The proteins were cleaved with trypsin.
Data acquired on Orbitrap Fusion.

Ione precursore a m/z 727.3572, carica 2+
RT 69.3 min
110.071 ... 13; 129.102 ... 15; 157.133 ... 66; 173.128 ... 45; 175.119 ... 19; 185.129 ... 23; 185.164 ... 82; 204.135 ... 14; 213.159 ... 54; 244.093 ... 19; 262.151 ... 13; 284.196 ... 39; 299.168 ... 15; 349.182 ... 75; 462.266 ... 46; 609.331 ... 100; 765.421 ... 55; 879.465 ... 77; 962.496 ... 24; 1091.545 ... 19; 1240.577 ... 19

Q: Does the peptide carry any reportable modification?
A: The answer is yes: oxidation on M5.

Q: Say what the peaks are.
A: y1 175.119; y2 262.151; y3 349.182; y4 462.266; y5 609.331; y7 765.421; y8 879.465; b2 185.129; b3 299.168; y10-CH4SO 1091.545; a2 157.133; NE internal 244.093

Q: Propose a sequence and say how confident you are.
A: ALNEM(ox)NGVFISSR [firm]